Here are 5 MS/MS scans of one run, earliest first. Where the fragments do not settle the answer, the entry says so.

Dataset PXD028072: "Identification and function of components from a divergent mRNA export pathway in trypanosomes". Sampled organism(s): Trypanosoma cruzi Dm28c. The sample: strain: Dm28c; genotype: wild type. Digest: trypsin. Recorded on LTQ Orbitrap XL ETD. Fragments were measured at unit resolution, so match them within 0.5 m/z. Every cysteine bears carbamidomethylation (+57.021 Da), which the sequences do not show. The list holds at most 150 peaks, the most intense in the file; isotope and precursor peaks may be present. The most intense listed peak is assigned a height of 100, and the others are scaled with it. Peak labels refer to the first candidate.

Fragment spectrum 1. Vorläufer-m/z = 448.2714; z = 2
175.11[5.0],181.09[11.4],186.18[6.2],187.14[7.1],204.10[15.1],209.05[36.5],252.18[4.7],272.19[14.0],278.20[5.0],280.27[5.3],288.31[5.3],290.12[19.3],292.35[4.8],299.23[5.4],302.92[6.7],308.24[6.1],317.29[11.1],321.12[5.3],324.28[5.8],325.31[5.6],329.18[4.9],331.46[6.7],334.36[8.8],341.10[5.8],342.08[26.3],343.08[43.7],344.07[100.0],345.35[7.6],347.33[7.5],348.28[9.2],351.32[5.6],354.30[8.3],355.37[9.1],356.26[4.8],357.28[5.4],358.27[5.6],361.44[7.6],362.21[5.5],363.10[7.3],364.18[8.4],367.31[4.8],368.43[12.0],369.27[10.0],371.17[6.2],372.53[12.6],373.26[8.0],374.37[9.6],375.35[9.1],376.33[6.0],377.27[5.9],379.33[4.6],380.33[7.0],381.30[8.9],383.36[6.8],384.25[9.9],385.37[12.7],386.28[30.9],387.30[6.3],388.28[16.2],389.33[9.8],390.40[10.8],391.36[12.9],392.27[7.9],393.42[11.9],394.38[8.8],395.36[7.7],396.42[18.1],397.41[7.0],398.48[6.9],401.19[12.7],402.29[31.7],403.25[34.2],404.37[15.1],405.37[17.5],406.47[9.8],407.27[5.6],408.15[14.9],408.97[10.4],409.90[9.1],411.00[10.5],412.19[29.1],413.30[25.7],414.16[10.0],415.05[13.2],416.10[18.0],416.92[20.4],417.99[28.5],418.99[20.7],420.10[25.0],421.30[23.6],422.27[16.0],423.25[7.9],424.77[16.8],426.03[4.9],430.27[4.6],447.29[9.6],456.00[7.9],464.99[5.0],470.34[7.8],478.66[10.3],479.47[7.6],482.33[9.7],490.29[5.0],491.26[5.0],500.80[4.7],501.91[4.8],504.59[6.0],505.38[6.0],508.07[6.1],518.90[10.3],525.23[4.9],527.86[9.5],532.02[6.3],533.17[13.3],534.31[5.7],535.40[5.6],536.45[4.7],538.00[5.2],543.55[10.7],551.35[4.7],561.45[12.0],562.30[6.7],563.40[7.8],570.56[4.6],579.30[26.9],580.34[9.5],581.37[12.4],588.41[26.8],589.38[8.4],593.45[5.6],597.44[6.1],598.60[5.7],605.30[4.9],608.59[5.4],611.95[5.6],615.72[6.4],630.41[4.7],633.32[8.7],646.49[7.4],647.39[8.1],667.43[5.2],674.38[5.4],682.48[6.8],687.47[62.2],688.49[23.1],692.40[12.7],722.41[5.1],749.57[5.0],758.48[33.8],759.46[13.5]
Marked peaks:
| m/z | ion |
|---|---|
| 204.10 | y2 +GK |
| 317.29 | y3 +L |
| 388.28 | y4 +A |
| 588.41 | y6 +TV |
| 687.47 | y7 +V |
| 344.07 | y7++ |
| 758.48 | y8 +A |
| 209.05 | b2 +HA |
| 308.24 | b3 +V |
| 579.30 | b6 +TVA |
| 692.40 | b7 +L |
| 187.14 | y2-NH3 |
| 299.23 | y3-H2O |
| 470.34 | y5-NH3 |
| 490.29 | b5-H2O |
| 674.38 | b7-H2O |
| 181.09 | a2 |
| 580.34 | b6 isotope |
| 589.38 | y6 isotope |
| 688.49 | y7 isotope |
| 759.46 | y8 isotope |
Likeliest peptide: HAVTVALGK
Assignment confidence: good, 95%
Runners-up: none
Mods: none | Chemical formula: C40H70N12O11 | Mass error: -0.5 ppm | Matched intensity: 26% | Cleavages seen: 6 of 8 | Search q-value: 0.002 | Taxon: Trypanosoma cruzi | Measured neutral mass: 894.528 Da

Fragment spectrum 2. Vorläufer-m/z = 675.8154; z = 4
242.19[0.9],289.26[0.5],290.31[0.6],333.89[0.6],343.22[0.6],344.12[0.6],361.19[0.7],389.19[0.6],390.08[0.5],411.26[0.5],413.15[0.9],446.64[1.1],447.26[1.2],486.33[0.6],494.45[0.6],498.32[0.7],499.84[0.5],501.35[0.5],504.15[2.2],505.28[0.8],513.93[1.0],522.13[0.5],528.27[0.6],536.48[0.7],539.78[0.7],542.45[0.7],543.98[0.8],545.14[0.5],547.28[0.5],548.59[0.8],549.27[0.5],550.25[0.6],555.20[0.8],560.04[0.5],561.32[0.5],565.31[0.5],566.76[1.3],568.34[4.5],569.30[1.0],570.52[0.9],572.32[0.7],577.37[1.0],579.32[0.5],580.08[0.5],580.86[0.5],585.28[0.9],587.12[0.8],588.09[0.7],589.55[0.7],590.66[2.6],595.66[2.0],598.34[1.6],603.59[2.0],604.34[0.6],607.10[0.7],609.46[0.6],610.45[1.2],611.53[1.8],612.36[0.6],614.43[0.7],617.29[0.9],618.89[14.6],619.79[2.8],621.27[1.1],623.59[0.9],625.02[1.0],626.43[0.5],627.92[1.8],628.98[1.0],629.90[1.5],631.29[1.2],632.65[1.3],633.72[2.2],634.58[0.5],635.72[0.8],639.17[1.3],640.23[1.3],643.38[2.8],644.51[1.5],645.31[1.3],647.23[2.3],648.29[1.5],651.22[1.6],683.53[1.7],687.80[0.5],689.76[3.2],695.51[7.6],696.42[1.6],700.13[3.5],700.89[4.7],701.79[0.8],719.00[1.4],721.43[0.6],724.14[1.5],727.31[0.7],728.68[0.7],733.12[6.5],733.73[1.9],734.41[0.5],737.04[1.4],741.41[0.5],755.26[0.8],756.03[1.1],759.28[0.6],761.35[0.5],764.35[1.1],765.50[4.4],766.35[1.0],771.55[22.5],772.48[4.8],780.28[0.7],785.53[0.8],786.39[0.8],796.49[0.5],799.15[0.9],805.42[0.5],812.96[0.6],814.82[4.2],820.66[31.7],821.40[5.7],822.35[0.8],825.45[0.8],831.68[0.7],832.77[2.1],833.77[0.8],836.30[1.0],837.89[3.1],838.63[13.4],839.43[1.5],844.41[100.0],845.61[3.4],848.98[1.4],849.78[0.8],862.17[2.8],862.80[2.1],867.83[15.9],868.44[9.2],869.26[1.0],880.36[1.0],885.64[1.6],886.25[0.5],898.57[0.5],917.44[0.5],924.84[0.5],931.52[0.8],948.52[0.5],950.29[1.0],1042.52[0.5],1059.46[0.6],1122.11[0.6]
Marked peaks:
| m/z | ion |
|---|---|
| 568.34 | y10++ |
| 618.89 | y11++ +T |
| 590.66 | y15+++ |
| 633.72 | y16+++ +E |
| 695.51 | y18+++ +NA |
| 771.55 | y20+++ +DI |
| 820.66 | y21+++ +F |
| 844.41 | y22+++ +A |
| 867.83 | y23+++ +A |
| 504.15 | b5 |
| 505.28 | b5 isotope |
Likeliest peptide: VAAFDINAEKNQYTGGEAHEHENR
Assignment confidence: firm, 98%
Runners-up: none
Mods: none | Chemical formula: C114H170N36O41 | Mass error: +0.0 ppm | Matched intensity: 52% | Cleavages seen: 10 of 23 | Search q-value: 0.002 | Taxon: Trypanosoma cruzi | Measured neutral mass: 2699.232 Da

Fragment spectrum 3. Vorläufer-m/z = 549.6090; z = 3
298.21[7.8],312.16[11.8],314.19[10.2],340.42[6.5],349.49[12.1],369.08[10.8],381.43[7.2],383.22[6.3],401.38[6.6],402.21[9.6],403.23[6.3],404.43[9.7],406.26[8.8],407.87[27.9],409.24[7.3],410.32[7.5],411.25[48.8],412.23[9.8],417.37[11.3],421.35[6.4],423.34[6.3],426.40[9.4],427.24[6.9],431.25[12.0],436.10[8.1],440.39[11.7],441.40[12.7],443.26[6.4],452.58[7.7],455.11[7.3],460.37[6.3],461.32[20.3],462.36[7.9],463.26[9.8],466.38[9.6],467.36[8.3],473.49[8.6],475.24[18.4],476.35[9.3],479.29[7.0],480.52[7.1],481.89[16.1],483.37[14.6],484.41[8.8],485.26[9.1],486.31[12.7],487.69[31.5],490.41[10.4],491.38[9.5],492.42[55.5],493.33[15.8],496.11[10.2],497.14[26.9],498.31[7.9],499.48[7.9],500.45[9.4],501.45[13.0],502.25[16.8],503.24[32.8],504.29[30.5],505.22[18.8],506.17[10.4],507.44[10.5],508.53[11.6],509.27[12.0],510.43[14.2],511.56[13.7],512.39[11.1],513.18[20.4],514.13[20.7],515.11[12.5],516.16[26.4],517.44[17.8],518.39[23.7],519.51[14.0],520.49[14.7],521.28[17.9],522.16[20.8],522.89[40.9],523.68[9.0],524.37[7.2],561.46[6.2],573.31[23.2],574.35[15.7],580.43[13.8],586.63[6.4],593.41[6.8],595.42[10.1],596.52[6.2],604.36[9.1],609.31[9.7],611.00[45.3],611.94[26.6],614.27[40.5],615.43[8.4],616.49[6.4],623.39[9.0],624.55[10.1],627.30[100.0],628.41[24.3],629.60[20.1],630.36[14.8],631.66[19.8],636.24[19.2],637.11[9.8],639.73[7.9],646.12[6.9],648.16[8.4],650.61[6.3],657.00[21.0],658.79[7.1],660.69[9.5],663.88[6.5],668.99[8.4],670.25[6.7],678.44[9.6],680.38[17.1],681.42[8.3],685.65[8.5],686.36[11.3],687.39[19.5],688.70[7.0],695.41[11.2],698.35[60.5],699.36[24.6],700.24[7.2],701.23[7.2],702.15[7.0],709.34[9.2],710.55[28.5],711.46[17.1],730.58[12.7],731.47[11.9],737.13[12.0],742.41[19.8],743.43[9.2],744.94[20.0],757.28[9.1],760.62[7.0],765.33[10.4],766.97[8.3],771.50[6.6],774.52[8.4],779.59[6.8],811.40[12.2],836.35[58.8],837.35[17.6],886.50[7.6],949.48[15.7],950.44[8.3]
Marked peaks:
| m/z | ion |
|---|---|
| 312.16 | y2 +HR |
| 411.25 | y3 +V |
| 627.30 | y5 +SE |
| 698.35 | y6 +A |
| 811.40 | y7 +L |
| 406.26 | y7++ |
| 623.39 | y11++ |
| 687.39 | y12++ +K |
| 744.94 | y13++ +D |
| 402.21 | b4 |
| 765.33 | b7 +ESF |
| 383.22 | b7++ |
| 836.35 | b8 +A |
| 949.48 | b9 +L |
| 475.24 | b9++ |
| 412.23 | y3 isotope |
| 628.41 | y5 isotope |
| 699.36 | y6 isotope |
| 837.35 | b8 isotope |
| 950.44 | b9 isotope |
Likeliest peptide: SADKESFALASEVHR
Assignment confidence: firm, 99%
Runners-up: none
Mods: none | Chemical formula: C70H111N21O25 | Mass error: -0.5 ppm | Matched intensity: 23% | Cleavages seen: 9 of 14 | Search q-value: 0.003 | Measured neutral mass: 1645.805 Da

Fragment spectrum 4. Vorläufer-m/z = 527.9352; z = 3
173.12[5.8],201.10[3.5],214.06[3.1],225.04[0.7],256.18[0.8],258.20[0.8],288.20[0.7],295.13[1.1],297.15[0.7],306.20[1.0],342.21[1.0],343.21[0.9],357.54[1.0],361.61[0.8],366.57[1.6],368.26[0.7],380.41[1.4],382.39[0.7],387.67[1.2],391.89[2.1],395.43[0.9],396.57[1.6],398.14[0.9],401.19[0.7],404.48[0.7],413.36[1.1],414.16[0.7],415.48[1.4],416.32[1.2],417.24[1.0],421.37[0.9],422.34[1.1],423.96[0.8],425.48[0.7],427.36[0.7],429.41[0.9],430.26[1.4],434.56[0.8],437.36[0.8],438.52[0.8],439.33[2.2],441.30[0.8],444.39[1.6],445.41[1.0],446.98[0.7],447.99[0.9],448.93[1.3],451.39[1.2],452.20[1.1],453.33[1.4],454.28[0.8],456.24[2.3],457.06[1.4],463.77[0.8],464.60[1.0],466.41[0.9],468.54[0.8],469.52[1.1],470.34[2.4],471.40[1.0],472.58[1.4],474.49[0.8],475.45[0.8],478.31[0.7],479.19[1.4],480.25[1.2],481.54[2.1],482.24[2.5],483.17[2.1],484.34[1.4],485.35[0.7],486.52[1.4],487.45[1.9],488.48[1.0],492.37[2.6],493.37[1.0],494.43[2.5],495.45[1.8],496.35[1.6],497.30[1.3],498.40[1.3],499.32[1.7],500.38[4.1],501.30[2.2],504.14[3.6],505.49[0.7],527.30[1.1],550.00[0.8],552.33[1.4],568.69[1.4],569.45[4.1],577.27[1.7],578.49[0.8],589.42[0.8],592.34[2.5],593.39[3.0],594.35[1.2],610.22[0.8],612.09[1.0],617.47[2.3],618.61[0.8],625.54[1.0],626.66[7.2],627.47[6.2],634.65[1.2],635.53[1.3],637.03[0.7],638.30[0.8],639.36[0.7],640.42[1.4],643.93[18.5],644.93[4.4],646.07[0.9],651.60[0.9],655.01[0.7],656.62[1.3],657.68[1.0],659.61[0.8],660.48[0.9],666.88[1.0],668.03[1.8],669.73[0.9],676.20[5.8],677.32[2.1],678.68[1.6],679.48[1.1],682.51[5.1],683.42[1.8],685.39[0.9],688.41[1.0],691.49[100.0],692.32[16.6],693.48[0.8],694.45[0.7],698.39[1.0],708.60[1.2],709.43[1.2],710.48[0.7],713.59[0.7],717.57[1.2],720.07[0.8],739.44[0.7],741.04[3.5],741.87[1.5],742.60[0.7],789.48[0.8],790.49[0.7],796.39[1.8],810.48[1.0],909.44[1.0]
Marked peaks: -
Likeliest peptide: unknown
Measured neutral mass: 1580.784 Da

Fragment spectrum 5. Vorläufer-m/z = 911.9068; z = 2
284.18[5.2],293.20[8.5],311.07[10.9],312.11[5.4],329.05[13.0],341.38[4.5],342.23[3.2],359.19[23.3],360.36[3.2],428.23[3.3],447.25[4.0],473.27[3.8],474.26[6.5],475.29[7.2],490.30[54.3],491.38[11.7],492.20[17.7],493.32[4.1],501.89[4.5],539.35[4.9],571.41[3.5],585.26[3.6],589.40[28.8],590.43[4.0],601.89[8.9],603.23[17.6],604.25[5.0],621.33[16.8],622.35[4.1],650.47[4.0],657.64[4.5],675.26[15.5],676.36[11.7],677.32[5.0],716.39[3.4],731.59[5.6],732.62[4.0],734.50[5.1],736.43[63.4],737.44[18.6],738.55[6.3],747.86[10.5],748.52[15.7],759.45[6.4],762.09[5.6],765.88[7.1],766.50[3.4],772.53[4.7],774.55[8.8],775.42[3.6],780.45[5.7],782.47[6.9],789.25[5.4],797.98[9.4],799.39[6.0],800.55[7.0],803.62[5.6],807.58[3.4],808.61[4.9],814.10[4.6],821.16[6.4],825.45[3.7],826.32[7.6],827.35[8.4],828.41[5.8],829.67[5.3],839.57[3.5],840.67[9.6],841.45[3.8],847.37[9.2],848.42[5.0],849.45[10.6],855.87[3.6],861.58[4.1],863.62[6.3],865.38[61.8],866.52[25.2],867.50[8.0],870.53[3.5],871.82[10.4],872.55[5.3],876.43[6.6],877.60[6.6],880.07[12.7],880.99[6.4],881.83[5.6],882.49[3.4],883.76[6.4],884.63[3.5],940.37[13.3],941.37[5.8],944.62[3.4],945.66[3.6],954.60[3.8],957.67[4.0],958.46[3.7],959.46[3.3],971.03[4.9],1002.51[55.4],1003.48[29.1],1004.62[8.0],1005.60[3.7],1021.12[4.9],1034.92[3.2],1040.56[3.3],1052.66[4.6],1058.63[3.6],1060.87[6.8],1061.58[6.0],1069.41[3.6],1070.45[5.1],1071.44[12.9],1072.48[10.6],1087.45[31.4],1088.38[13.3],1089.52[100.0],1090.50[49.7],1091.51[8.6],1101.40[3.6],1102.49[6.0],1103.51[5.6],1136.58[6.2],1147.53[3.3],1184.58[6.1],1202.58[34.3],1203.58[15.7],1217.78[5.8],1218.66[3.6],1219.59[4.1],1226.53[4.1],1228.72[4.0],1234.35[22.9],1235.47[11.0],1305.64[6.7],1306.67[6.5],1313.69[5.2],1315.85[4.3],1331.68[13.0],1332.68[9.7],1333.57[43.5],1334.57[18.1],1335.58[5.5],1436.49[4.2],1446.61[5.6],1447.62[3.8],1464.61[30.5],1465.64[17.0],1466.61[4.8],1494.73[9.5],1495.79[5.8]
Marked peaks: -
Likeliest peptide: no reliable match
Measured neutral mass: 1821.799 Da